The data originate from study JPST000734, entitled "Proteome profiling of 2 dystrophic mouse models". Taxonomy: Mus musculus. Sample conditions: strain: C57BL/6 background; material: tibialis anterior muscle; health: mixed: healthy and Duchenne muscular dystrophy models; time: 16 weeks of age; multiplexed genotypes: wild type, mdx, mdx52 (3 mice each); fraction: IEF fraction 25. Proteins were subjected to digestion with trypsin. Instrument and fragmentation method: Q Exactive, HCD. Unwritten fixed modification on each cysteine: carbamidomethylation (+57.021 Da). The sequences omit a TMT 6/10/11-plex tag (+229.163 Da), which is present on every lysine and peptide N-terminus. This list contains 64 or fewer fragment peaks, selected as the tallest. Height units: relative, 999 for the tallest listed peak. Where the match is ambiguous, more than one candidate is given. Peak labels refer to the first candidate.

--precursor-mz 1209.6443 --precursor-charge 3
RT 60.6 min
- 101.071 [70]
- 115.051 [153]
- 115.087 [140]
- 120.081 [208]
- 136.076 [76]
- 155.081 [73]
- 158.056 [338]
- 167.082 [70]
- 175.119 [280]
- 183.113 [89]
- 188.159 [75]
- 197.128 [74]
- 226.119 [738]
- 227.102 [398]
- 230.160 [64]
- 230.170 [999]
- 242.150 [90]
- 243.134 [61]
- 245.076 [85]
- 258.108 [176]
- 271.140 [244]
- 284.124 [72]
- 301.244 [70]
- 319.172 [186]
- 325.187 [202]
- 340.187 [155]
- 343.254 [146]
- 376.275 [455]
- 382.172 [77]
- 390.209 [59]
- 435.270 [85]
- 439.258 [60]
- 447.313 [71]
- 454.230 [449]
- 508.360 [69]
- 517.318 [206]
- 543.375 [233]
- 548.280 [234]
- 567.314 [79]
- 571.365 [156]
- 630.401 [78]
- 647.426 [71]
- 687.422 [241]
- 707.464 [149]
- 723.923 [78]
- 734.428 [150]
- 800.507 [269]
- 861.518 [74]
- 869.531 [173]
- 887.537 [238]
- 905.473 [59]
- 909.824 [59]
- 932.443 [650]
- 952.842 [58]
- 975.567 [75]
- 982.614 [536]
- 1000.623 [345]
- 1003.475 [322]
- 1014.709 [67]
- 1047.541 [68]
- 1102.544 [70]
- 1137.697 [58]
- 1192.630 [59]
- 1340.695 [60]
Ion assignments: y1 at 175.119 | y3 at 319.172 | y4 at 390.209 | y6 at 548.280 | y10 at 932.443 | y11 at 1003.475 | y12 at 1102.544 | b3 at 517.318 | b4 at 630.401 | b5 at 687.422 | b6 at 800.507 | b7 at 887.537 | b8 at 1000.623 | b7-H2O at 869.531 | b8-H2O at 982.614 | a1 at 301.244 | int. AGP at 226.119 | int. GEA at 258.108 | int. GPE at 284.124 | int. PQV at 325.187 | int. PEI at 340.187 | int. PEIV at 439.258 | int. PQVE at 454.230 | int. PQVEL at 567.314 | imm(Q) at 101.071 | imm(F) at 120.081 | intact tag at 230.170
Interpretation: VSTLGISLPQVELASFGEAGPEIVAPSAEGTAGSR
Reliability: 90%
Formula: C156[13C]4H261N40[15N]O54
Monoisotopic mass: 3625.9042 Da
Bond coverage: 13 of 34
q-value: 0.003
Protein match: Periaxin (Prx, O55103)
Protein positions: 1086-1120
Taxon: Mus musculus
Measured neutral mass: 3625.911 Da
Order not shown by the fragments: V1-T3, P9-I23, P26-E29, G30-T31, G33-S34